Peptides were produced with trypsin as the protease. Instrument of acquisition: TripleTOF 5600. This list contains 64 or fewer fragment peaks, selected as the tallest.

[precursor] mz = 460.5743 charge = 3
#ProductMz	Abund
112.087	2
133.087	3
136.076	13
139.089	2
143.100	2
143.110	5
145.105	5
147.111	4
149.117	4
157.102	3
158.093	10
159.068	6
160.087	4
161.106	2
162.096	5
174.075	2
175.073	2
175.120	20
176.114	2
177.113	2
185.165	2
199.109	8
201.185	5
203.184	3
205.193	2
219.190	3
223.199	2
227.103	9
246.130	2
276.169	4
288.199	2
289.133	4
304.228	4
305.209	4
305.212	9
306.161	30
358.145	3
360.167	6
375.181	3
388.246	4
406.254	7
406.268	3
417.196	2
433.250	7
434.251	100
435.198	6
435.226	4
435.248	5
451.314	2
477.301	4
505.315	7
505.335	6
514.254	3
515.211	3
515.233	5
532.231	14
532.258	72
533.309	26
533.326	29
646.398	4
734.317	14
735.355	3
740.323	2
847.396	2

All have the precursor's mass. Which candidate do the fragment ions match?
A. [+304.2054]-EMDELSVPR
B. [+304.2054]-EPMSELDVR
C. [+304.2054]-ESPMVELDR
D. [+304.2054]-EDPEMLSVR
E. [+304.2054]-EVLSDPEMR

The answer is E, [+304.2054]-EVLSDPEMR. Matched b and y ions stand at 2 for A, 2 for B, 2 for C, 2 for D and 9 for E.

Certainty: 99%
Assignments:
434.251  b1
532.258  y4
306.161  y2
533.326  b2
175.120  y1
734.317  y6
158.093  y1-NH3
227.103  internal-PE
305.212  whole tag
199.109  internal-PE-CO
406.254  a1
505.335  a2
435.198  y3
515.233  y4-NH3
289.133  y2-NH3
646.398  b3
358.145  internal-PEM
514.254  y4-H2O
847.396  y7
112.087  immonium R-NH3
417.196  y3-H2O